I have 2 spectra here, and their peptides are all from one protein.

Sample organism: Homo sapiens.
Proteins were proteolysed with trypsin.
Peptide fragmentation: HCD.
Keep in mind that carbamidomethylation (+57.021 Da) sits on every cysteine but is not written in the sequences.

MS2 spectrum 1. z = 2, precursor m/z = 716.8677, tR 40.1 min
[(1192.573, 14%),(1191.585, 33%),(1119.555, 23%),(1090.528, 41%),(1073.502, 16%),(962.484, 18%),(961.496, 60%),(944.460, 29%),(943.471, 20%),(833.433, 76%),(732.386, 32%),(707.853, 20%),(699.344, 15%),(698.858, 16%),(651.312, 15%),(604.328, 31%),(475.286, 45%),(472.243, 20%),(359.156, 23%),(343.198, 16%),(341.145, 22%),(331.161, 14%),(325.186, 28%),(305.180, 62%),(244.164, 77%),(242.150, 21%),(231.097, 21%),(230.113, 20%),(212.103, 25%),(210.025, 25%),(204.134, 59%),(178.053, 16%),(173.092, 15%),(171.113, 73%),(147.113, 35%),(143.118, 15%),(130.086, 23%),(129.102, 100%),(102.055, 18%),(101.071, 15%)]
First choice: LGATEQTQEGLTGK 0.99
Peak identities: 101.071 -> Q immonium, 102.055 -> E immonium, 129.102 -> y1-H2O, 130.086 -> y1-NH3, 143.118 -> a2, 147.113 -> y1, 171.113 -> b2, 173.092 -> internal-AT, 204.134 -> y2, 212.103 -> internal-QT-H2O, 230.113 -> internal-QT, 231.097 -> internal-TE, 242.150 -> b3, 305.180 -> y3, 325.186 -> b4-H2O, 341.145 -> internal-TEQ-H2O, 343.198 -> b4, 359.156 -> internal-TEQ, 472.243 -> b5, 475.286 -> y5, 604.328 -> y6, 651.312 -> y13-H2O++, 707.853 -> precursor-H2O++, 732.386 -> y7, 833.433 -> y8, 943.471 -> y9-H2O, 944.460 -> y9-NH3, 961.496 -> y9, 1073.502 -> y10-NH3, 1090.528 -> y10, 1191.585 -> y11

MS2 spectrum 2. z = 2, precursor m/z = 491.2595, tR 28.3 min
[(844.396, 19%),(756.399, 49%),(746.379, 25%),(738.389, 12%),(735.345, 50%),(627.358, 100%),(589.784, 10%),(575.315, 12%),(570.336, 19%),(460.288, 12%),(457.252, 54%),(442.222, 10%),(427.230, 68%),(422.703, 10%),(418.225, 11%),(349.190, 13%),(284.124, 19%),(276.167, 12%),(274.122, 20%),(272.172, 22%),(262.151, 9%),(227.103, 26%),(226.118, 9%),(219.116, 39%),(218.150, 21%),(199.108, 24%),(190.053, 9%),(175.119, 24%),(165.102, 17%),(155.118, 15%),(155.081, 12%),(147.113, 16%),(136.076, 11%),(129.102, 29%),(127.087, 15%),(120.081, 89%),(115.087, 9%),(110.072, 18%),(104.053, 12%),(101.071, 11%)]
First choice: AGPEGLGQPR 0.99
Peak identities: 101.071 -> a2, 175.119 -> y1, 226.118 -> b3, 272.172 -> y2, 284.124 -> internal-GPE, 418.225 -> y8-H2O++, 427.230 -> y8++, 457.252 -> y4, 570.336 -> y5, 627.358 -> y6, 738.389 -> y7-H2O, 756.399 -> y7

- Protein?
  Protein bassoon (BSN, Q9UPA5).